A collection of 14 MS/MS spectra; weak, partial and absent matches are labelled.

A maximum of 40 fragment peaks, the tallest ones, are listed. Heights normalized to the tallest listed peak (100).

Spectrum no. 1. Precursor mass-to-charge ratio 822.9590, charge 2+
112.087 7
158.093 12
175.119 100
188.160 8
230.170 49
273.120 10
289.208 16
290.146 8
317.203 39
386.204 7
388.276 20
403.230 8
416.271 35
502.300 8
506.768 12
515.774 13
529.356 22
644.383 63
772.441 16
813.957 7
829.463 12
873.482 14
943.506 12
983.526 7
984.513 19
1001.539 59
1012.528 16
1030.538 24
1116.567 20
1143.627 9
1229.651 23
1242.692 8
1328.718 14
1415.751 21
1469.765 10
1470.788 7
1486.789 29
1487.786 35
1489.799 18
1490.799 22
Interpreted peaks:
y(1) 175.119
b(4) 644.383
y(9) 1001.539
whole tag 230.170
b(1) 317.203
b(2) 416.271
b(8) 1030.538
y(11) 1229.651
b(3) 529.356
y(10) 1116.567
a(2) 388.276
y(9)-NH3 984.513
b(5) 772.441
a(1) 289.208
b(8)-H2O 1012.528
y(8) 873.482
y(12) 1328.718
b(6) 829.463
y(1)-NH3 158.093
b(7) 943.506
y(2)-NH3 273.120
b(9) 1143.627
y(2) 290.146
b(10) 1242.692
y(3) 403.230
y(4) 502.300
p-H2O^2 813.957
R-NH3 immonium 112.087
y(9)-H2O 983.526
y(3)-NH3 386.204
Candidates, best first:
1) (tmt)-SVLDQGNSLVLDR (confidence 99%)
Share of listed intensity explained: 79% | Cleavages seen: 12 of 12

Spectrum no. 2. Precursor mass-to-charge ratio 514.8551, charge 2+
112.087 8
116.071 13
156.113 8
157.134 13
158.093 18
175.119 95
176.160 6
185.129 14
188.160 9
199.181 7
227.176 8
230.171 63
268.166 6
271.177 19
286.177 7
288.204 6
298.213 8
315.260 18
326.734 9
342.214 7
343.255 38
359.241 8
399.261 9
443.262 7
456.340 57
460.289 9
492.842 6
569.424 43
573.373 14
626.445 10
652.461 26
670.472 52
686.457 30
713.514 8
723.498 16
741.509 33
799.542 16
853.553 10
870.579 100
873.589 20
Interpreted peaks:
y(1) 175.119
whole tag 230.171
b(2) 456.340
b(4) 670.472
b(3) 569.424
b(1) 343.255
b(5) 741.509
y(6) 686.457
b(4)-H2O 652.461
y(2)-NH3 271.177
y(1)-NH3 158.093
a(1) 315.260
b(5)-H2O 723.498
AI internal 185.129
y(5) 573.373
AI-CO internal 157.134
LITA internal 399.261
y(4) 460.289
R-NH3 immonium 112.087
LI internal 227.176
a(5) 713.514
y(3) 359.241
y(3)-NH3 342.214
ITA internal 286.177
LI-CO internal 199.181
y(4)-NH3 443.262
ITA-H2O internal 268.166
y(2) 288.204
Candidates, best first:
1) (tmt)-LLITAIR (confidence 99%)
Share of listed intensity explained: 75% | Cleavages seen: 6 of 6

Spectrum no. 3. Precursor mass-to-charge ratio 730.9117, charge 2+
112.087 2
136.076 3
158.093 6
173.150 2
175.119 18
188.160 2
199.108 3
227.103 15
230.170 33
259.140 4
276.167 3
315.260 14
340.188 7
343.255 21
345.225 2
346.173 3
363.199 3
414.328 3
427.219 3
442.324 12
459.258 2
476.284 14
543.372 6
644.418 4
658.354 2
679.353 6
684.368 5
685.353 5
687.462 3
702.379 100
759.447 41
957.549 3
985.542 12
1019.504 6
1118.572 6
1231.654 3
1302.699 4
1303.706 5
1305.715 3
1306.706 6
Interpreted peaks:
y(6) 702.379
b(5) 759.447
whole tag 230.170
b(1) 343.255
y(1) 175.119
PE internal 227.103
y(4) 476.284
a(1) 315.260
b(2) 442.324
b(7) 985.542
PEI internal 340.188
b(3) 543.372
y(1)-NH3 158.093
y(10) 1118.572
y(9) 1019.504
y(6)-NH3 685.353
y(6)-H2O 684.368
b(4) 644.418
y(2)-NH3 259.140
a(2) 414.328
y(3)-NH3 346.173
y(2) 276.167
y(3) 363.199
PE-CO internal 199.108
PEIS internal 427.219
a(7) 957.549
R-NH3 immonium 112.087
y(4)-NH3 459.258
Candidates, best first:
1) (tmt)-LVTTDPEISTR (confidence 99%)
Share of listed intensity explained: 89% | Cleavages seen: 9 of 10 | Protein match: Nuclear migration protein nudC (nudC, Q9VVA6)

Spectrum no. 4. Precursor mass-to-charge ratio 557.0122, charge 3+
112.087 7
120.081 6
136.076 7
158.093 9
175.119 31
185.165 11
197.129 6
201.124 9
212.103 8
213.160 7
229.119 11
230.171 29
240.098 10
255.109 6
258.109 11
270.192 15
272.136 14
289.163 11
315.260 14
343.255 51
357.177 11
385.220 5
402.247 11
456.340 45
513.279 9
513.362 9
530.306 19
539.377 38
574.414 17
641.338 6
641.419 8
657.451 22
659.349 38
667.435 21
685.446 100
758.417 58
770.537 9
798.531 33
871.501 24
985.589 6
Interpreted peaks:
b(4) 685.446
y(6) 758.417
b(1) 343.255
b(2) 456.340
y(5) 659.349
b(3)-H2O 539.377
b(5) 798.531
y(1) 175.119
whole tag 230.171
y(7) 871.501
a(4) 657.451
b(4)-H2O 667.435
y(4) 530.306
a(1) 315.260
y(2)-NH3 272.136
IV-CO internal 185.165
VE internal 229.119
EQ internal 258.109
y(3) 402.247
y(2) 289.163
VEQ internal 357.177
EQ-H2O internal 240.098
VE-CO internal 201.124
y(4)-NH3 513.279
y(1)-NH3 158.093
a(5) 770.537
IV internal 213.160
R-NH3 immonium 112.087
y(5)-H2O 641.338
y(3)-NH3 385.220
Candidates, best first:
1) (tmt)-ILTQIIVEQLNR (confidence 99%)
Share of listed intensity explained: 89% | Cleavages seen: 10 of 11 | Protein match: GH05406p (mRpS30, Q9VXP3)

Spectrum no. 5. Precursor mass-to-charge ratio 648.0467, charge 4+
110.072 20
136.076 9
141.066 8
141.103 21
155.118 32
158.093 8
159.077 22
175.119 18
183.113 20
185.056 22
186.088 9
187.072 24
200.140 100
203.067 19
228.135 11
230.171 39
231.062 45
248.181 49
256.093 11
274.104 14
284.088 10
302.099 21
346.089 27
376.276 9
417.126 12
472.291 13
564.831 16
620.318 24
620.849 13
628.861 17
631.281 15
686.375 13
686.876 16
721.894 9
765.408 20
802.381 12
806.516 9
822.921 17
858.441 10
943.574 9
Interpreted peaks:
whole tag 230.171
H immonium 110.072
b(5) 802.381
y(1) 376.276
Candidates, best first:
1) (tmt)-NIDDDADDADSADQGQHNSK(tmt) (confidence 60%)
2) none of these (confidence 40%)

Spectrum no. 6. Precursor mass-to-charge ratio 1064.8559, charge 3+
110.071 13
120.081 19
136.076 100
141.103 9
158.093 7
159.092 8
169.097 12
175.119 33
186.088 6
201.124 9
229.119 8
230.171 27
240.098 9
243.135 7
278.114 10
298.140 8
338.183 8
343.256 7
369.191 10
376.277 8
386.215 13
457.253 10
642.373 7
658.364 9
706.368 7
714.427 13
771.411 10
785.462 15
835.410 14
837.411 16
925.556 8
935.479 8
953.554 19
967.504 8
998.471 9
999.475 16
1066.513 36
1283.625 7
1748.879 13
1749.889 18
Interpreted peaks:
Y immonium 136.076
y(1) 175.119
whole tag 230.171
b(5) 835.410
y(3) 386.215
b(5)-CH4SO 771.411
y(3)-NH3 369.191
y(4) 457.253
b(6) 998.471
PAE internal 298.140
y(8) 967.504
b(4) 706.368
y(1)-NH3 158.093
Candidates, best first:
1) (tmt)-M(ox)SLEEYYNAVPAEQQNIYYLAAPNR (confidence 90%)
Share of listed intensity explained: 45% | Cleavages seen: 7 of 24 | Protein match: Heat shock protein 75 kDa, mitochondrial (Trap1, A1Z6L9)

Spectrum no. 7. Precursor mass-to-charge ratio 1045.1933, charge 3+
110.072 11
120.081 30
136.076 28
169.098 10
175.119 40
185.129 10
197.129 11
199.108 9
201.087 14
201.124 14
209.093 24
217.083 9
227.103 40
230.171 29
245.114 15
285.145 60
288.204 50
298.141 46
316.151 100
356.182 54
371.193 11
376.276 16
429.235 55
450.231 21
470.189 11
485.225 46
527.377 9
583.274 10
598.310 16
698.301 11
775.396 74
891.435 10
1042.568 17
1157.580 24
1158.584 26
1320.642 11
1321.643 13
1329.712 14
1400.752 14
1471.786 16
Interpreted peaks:
b(3) 316.151
b(4) 429.235
y(2) 288.204
b(3)-H2O 298.141
b(2)-H2O 227.103
y(1) 175.119
Y immonium 136.076
y(21)-H2O^2 1157.580
y(9) 1042.568
y(14) 1471.786
b(2) 245.114
y(13) 1400.752
y(12) 1329.712
AADI internal 371.193
PEENID internal 698.301
PEEN internal 470.189
PEENI internal 583.274
AL internal 185.129
Candidates, best first:
1) (ac)-TTALYLPEENIDM(ox)IAATSVLQQQAADIR (confidence 90%)
Share of listed intensity explained: 50% | Cleavages seen: 9 of 27 | Protein match: V-type proton ATPase subunit H (VhaSFD, Q9V3J1)

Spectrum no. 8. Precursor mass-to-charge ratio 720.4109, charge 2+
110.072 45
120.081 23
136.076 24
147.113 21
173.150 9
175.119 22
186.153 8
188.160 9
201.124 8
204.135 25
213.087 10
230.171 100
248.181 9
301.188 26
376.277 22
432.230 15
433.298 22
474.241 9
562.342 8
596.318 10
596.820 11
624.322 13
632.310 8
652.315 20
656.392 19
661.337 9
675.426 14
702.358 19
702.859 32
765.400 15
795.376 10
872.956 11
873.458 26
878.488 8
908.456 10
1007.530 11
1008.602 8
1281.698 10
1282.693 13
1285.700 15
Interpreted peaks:
whole tag 230.171
Y immonium 136.076
y(1) 376.277
y(2) 433.298
b(4) 652.315
b(2) 432.230
b(5) 765.400
y(4) 675.426
a(4) 624.322
b(7) 1007.530
y(7) 1008.602
b(6) 878.488
y(3) 562.342
Candidates, best first:
1) (tmt)-SDGYILEGK(tmt) (confidence 99%)
Share of listed intensity explained: 40% | Cleavages seen: 6 of 8 | Protein match: Small ribosomal subunit protein eS8 (RpS8, Q8MLY8)

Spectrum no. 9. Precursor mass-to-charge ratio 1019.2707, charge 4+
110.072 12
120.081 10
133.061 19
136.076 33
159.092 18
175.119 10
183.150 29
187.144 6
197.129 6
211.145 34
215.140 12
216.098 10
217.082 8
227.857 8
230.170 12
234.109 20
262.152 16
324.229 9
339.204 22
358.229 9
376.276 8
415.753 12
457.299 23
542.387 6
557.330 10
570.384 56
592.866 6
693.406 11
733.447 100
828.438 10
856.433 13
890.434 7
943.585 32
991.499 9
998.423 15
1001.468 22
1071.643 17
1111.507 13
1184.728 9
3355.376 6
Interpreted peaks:
b(4) 733.447
b(3) 570.384
PI internal 211.145
Y immonium 136.076
b(6) 943.585
PI-CO internal 183.150
b(2) 457.299
PIQ internal 339.204
y(2) 234.109
y(1) 133.061
W immonium 159.092
b(7) 1071.643
H immonium 110.072
LT internal 215.140
whole tag 230.170
y(5) 557.330
y(2)-H2O 216.098
b(1) 358.229
b(8) 1184.728
LPL internal 324.229
y(2)-NH3 217.082
LT-H2O internal 197.129
LT-CO internal 187.144
a(3) 542.387
Candidates, best first:
1) (tmt)-QVIYPIQLNSSIEWYQNTPPAEHSYSELPLLTN (confidence 90%)
Share of listed intensity explained: 74% | Cleavages seen: 10 of 32

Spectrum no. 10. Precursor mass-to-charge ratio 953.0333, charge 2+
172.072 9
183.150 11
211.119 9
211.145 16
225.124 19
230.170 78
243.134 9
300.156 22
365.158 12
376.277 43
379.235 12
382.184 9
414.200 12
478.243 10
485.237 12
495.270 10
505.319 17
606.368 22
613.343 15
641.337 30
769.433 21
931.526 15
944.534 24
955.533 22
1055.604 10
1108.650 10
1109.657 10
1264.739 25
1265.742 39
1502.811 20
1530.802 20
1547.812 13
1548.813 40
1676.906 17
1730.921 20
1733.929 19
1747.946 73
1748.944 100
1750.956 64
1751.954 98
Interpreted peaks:
whole tag 230.170
y(1) 376.277
b(6) 641.337
y(9) 1264.739
p-NH3^2 944.534
y(6) 955.533
y(3) 606.368
b(3) 300.156
y(4) 769.433
b(2)-H2O 225.124
y(2) 505.319
a(6) 613.343
b(5) 485.237
b(4) 414.200
b(2) 243.134
Candidates, best first:
1) (ac)-SLGNARPLVSVYTEK(tmt) (confidence 99%)
Share of listed intensity explained: 36% | Cleavages seen: 10 of 14

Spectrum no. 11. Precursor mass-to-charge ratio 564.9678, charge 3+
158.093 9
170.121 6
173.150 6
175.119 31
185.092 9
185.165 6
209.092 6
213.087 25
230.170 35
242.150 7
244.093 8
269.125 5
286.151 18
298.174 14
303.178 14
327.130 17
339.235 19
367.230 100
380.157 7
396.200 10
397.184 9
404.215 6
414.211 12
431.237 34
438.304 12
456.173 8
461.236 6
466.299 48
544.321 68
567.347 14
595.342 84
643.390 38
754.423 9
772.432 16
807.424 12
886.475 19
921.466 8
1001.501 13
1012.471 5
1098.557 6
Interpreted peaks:
b(1) 367.230
b(3) 595.342
y(4) 544.321
b(2) 466.299
y(5) 643.390
whole tag 230.170
y(3) 431.237
y(1) 175.119
PD internal 213.087
y(7) 886.475
a(1) 339.235
y(2)-NH3 286.151
PDN internal 327.130
y(6) 772.432
a(3) 567.347
b(3)^2 298.174
y(2) 303.178
y(8) 1001.501
y(3)-NH3 414.211
a(2) 438.304
b(5) 807.424
y(1)-NH3 158.093
PD-CO internal 185.092
y(6)-H2O 754.423
EPDN internal 456.173
NE internal 244.093
b(6) 921.466
IQ internal 242.150
b(6)^2 461.236
y(9) 1098.557
b(5)^2 404.215
Candidates, best first:
1) (tmt)-HVEPDNEVIQQR (confidence 99%)
Share of listed intensity explained: 92% | Cleavages seen: 11 of 11

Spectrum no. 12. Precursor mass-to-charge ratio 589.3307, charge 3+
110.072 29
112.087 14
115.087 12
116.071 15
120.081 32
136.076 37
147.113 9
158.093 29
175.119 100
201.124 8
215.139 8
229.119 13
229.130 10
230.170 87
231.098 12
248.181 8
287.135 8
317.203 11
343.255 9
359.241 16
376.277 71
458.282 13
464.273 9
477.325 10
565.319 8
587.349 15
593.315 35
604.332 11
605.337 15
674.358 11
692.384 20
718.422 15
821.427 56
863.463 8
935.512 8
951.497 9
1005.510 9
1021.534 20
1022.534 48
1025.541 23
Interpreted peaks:
whole tag 230.170
y(1) 376.277
b(3) 604.332
Candidates, best first:
1) (tmt)-C(cam)TLILTEGDSAK(tmt) (confidence 60%)
2) (tmt)-SLEDFPLLMDK(tmt) (confidence 10%)
3) none of these (confidence 30%)
Different peptides fit this precursor.

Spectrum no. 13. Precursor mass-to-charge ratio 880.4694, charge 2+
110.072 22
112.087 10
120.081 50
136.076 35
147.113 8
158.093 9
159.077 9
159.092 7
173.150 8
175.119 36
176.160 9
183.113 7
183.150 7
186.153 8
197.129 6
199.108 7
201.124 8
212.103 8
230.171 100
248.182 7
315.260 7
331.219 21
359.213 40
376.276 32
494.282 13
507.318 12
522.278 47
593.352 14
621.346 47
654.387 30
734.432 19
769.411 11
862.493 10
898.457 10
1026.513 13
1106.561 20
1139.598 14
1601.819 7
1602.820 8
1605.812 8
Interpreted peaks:
whole tag 230.171
F immonium 120.081
b(3) 621.346
b(2) 522.278
b(1) 359.213
Y immonium 136.076
y(1) 376.276
y(3) 654.387
a(1) 331.219
b(7) 1106.561
b(4) 734.432
a(3) 593.352
y(7) 1139.598
y(6) 1026.513
a(2) 494.282
y(2) 507.318
y(4) 769.411
y(5) 898.457
b(5) 862.493
Candidates, best first:
1) (tmt)-EYVIQEDFMK(tmt) (confidence 99%)
Share of listed intensity explained: 72% | Cleavages seen: 9 of 9

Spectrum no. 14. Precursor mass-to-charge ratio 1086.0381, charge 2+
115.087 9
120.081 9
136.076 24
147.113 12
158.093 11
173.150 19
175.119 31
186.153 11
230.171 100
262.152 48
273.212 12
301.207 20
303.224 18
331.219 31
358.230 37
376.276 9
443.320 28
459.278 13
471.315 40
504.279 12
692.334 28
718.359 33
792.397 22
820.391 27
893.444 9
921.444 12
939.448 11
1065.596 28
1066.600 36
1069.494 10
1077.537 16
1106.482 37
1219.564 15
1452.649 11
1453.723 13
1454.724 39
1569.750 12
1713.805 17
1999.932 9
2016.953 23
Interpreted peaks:
whole tag 230.171
y(2) 262.152
b(9) 1106.482
y(9)+i 1066.600
b(5) 718.359
y(1) 175.119
b(1) 331.219
y(9) 1065.596
Y immonium 136.076
a(1) 303.224
b(10) 1219.564
y(13) 1453.723
b(2) 459.278
y(4) 504.279
b(12)-NH3 1452.649
y(1)-NH3 158.093
Candidates, best first:
1) (tmt)-TQGSDSGEDLYSVVLESR (confidence 90%)
Share of listed intensity explained: 51% | Cleavages seen: 8 of 17

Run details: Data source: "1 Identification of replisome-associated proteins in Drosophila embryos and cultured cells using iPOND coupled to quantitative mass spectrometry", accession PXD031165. Sample organism: Drosophila melanogaster. Conditions of this sample: extract: iPOND streptavidin pull-down of EdU-labelled nascent chromatin; multiplexed conditions: EdU pulse and thymidine chase replicates. Proteins were digested with trypsin. The method of fragmentation was HCD.